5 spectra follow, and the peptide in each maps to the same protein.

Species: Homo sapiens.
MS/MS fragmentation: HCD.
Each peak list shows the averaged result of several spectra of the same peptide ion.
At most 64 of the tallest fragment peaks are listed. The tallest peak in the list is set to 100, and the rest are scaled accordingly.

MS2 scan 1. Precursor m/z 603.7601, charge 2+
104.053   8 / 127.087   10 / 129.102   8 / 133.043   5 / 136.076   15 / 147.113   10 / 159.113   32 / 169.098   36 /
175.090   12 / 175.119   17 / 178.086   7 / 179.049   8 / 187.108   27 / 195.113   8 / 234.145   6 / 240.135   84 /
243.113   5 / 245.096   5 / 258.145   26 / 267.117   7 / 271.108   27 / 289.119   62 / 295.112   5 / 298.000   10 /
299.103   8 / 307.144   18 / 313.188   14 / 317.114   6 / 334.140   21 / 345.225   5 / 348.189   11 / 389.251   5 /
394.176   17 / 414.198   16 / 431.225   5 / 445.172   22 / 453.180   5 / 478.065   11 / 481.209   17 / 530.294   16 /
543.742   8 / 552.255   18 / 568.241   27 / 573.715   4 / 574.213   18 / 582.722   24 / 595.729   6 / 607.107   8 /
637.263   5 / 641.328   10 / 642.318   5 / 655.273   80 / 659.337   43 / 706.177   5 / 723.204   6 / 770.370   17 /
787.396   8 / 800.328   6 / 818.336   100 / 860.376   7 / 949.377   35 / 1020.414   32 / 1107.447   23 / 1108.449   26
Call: VSAMYSSSSC(+57.02)K (99%)
Peak annotations: 818.336 [y7], 240.135 [b3-H2O], 655.273 [y6], 169.098 [b2-H2O], 949.377 [y8], 159.113 [a2], 1020.414 [y9], 187.108 [b2], 568.241 [y5], 1108.449 [y10 iso1], 258.145 [b3], 1107.447 [y10], 307.144 [y2], 552.255 [b5], 481.209 [y4], 394.176 [y3], 136.076 [imm Y], 147.113 [y1], 104.053 [imm M], 129.102 [y1-H2O], 267.117 [int. MY-CO], 800.328 [y7-H2O], 295.112 [int. MY], 133.043 [imm C(cam)], 453.180 [int. SAMY], 637.263 [y6-H2O]

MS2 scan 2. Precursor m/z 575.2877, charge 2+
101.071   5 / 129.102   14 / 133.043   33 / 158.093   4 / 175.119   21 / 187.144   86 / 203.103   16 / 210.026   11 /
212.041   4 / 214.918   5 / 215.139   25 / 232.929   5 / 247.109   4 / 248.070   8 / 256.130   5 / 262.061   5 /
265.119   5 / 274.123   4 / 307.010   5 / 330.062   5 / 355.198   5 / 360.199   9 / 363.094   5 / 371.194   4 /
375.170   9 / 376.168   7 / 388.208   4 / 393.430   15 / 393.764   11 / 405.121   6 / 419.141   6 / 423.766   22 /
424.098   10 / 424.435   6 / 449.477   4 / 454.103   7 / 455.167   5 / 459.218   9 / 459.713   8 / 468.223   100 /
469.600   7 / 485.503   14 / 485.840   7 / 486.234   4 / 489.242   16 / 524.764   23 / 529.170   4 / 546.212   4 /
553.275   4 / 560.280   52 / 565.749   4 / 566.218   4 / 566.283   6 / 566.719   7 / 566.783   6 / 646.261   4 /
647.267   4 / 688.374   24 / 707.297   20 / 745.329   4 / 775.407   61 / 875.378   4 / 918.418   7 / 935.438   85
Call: TLC(+57.02)SKAENAR (99%)
Peak annotations: 468.223 [y8^2], 187.144 [a2], 935.438 [y8], 775.407 [y7], 560.280 [y5], 133.043 [imm C(cam)], 215.139 [b2], 688.374 [y6], 524.764 [y9^2], 175.119 [y1], 489.242 [y4], 459.218 [y8-H2O^2], 375.170 [b3], 360.199 [y3], 248.070 [int. C(+57.02)S], 459.713 [y8-NH3^2], 376.168 [int. C(+57.02)SK], 918.418 [y8-NH3], 566.783 [precursor-H2O^2 iso1], 566.283 [precursor-H2O^2], 274.123 [int. LC(+57.02)], 158.093 [y1-NH3], 388.208 [y7^2]

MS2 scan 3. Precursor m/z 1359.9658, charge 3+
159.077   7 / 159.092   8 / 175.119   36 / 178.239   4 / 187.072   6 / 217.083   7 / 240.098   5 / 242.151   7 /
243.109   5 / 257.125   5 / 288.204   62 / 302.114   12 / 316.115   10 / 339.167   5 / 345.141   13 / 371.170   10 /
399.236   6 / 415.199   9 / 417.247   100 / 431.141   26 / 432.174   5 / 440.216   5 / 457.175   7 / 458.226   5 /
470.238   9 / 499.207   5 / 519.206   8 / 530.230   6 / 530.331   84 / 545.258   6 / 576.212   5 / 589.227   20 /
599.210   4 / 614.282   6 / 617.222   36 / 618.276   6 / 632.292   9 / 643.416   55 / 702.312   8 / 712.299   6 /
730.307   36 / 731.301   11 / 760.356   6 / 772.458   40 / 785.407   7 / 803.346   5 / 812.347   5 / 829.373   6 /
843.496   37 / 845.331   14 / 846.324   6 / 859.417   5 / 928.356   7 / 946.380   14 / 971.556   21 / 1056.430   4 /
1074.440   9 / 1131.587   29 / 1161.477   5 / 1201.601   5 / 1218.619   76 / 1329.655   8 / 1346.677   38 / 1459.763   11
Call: DAEDWLDTQSEELNQQVVSSSEQLQSC(+57.02)QAEIIELR (99%)
Peak annotations: 417.247 [y3], 530.331 [y4], 1218.619 [y10], 288.204 [y2], 643.416 [y5], 772.458 [y6], 1346.677 [y11], 843.496 [y7], 175.119 [y1], 617.222 [b5], 730.307 [b6], 1131.587 [y9], 431.141 [b4], 971.556 [y8], 589.227 [a5], 946.380 [b8], 845.331 [b7], 345.141 [int. DTQ], 302.114 [int. DW], 731.301 [b6 iso1], 1459.763 [y12], 316.115 [b3], 371.170 [int. NQQ], 415.199 [int. DWL], 470.238 [int. NQQV], 1074.440 [b9], 702.312 [a6], 159.092 [imm W], 1329.655 [y11-NH3], 242.151 [int. QL], 217.083 [int. DT], 159.077 [a2], 785.407 [y13-H2O^2], 399.236 [y3-H2O], 712.299 [b6-H2O], 187.072 [b2], 846.324 [b7 iso1], 530.230 [int. DWLD], 257.125 [int. QQ], 432.174 [int. DTQS], 243.109 [int. NQ], 458.226 [int. LDTQ], 1161.477 [b10], 1201.601 [y10-NH3], 599.210 [b5-H2O], 1056.430 [b9-H2O]

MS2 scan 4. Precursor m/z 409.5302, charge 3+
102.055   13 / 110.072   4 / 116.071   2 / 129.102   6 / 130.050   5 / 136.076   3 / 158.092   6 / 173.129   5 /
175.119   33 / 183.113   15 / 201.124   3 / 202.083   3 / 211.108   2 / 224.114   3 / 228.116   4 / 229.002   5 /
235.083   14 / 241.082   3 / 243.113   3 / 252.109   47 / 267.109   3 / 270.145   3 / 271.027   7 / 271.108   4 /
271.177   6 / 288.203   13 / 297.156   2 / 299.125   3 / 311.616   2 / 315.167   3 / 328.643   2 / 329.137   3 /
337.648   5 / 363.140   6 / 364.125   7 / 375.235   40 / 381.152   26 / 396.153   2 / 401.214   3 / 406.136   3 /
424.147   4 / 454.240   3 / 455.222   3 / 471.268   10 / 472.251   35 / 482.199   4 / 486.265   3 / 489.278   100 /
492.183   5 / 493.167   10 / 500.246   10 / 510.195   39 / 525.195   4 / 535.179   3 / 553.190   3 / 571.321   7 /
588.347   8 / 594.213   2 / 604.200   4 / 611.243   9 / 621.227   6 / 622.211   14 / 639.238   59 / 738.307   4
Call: NHEEEVNSLR (99%)
Peak annotations: 489.278 [y4], 639.238 [b5], 252.109 [b2], 375.235 [y3], 510.195 [b4], 472.251 [y4-NH3], 175.119 [y1], 381.152 [b3], 183.113 [int. SL-H2O], 622.211 [b5-NH3], 235.083 [b2-NH3], 102.055 [imm E], 288.203 [y2], 493.167 [b4-NH3], 471.268 [y4-H2O], 611.243 [a5], 588.347 [y5], 571.321 [y5-NH3], 364.125 [b3-NH3], 158.092 [y1-NH3], 271.177 [y2-NH3], 363.140 [b3-H2O], 621.227 [b5-H2O], 173.129 [int. SL-CO], 492.183 [b4-H2O], 738.307 [b6], 110.072 [imm H], 525.195 [int. HEEE], 482.199 [a4], 201.124 [int. SL], 202.083 [int. NS], 315.167 [int. NSL], 267.109 [int. HE], 224.114 [a2], 396.153 [int. HEE], 297.156 [int. NSL-H2O]

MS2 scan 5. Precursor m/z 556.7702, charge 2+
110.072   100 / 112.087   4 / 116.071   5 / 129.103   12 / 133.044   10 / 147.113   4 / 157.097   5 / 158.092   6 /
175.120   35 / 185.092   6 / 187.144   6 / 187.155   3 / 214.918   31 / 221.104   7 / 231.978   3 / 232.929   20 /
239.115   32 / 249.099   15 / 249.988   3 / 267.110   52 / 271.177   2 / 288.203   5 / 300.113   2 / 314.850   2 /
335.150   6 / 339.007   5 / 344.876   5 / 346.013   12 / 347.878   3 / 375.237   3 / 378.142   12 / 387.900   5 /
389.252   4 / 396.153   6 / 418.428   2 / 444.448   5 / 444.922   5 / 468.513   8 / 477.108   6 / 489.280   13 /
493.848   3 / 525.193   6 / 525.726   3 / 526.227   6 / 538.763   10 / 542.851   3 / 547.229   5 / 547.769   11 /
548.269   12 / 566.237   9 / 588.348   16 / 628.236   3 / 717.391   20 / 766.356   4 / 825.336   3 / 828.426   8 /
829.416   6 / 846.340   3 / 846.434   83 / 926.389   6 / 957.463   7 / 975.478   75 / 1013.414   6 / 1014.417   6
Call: HEEEVNSLR (99%)
Peak annotations: 110.072 [imm H], 846.434 [y7], 975.478 [y8], 267.110 [b2], 175.120 [y1], 239.115 [a2], 717.391 [y6], 588.348 [y5], 249.099 [b2-H2O], 489.280 [y4], 378.142 [b3-H2O], 548.269 [precursor-H2O^2 iso1], 547.769 [precursor-H2O^2], 828.426 [y7-H2O], 957.463 [y8-H2O], 396.153 [b3], 829.416 [y7-H2O iso1], 525.193 [b4], 158.092 [y1-NH3], 288.203 [y2], 112.087 [imm R-NH3], 825.336 [b7], 375.237 [y3], 271.177 [y2-NH3]

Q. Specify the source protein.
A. Keratin, type I cuticular Ha5 (KRT35, Q92764).

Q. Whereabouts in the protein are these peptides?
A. VSAMYSSSSCK (28-38), TLCSKAENAR (158-167), NHEEEVNSLR (234-243), HEEEVNSLR (235-243), DAEDWLDTQSEELNQQVVSSSEQLQSCQAEIIELR (283-317).

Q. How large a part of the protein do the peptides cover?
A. A total of 66 of 455 residues (15%).